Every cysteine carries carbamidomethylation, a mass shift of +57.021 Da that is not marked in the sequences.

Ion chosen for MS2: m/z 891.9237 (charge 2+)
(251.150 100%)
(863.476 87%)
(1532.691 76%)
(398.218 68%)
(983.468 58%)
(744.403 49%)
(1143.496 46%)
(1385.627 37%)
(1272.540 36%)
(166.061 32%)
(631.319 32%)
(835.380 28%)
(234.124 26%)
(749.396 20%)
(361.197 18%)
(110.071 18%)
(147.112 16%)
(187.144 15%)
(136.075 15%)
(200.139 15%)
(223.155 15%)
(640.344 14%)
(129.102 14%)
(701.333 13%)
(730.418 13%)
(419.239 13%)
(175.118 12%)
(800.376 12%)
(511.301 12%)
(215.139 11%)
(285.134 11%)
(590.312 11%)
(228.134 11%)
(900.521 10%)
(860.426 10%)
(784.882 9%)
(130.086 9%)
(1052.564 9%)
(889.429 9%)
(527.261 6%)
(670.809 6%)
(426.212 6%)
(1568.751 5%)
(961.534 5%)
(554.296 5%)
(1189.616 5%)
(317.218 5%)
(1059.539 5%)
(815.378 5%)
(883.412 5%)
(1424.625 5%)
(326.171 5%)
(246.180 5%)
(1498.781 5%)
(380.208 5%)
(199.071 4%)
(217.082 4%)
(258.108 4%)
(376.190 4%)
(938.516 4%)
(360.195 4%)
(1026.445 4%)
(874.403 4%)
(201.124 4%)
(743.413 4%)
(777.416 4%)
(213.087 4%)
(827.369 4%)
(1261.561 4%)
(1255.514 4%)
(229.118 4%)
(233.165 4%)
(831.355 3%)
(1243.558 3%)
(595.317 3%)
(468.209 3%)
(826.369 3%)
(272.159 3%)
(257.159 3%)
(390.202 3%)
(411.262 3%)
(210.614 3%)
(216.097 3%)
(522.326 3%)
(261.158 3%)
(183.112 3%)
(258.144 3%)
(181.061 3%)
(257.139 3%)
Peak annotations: 175.12 = y1; 361.20 = y2; 701.33 = y6; 815.38 = y7; 983.47 = y9; 1143.50 = y10; 1272.54 = y11; 1385.63 = y12; 1532.69 = y13; 835.38 = y14 2+; 251.15 = b2; 398.22 = b3; 511.30 = b4; 640.34 = b5; 800.38 = b6; 1255.51 = y11-NH3; 826.37 = y14-H2O 2+; 380.21 = b3-H2O; 223.16 = a2; 883.41 = p-NH3 2+; 233.17 = internal FL-CO; 257.14 = internal HF-CO; 261.16 = internal FL; 285.13 = internal HF; 390.20 = internal FLE; 527.26 = internal HFLE; 110.07 = immonium H
Interpretation: IHFLECPANGGPEWR
Confidence: almost certain
Modified residues: only the fixed ones
Formula: C80H115N23O22S
Theoretical neutral mass: 1781.8308 Da
Precursor mass error: +1.2 ppm
Explained intensity: 51%

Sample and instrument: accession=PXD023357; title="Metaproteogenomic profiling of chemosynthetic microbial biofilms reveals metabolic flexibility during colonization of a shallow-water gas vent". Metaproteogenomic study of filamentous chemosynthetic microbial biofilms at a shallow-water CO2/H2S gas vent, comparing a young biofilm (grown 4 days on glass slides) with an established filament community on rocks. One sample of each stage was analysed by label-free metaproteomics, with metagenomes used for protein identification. Sample conditions: organism: microbial mat metagenome (Epsilon- and Gammaproteobacteria); material: filamentous microbial biofilm; setting: shallow-water marine gas vent, about 3 m depth; extract: total protein, Laemmli buffer and urea, in-gel trypsin digest; method: label-free nanoLC-MS/MS, C18, Q Exactive HF, data-dependent acquisition. Digest: trypsin.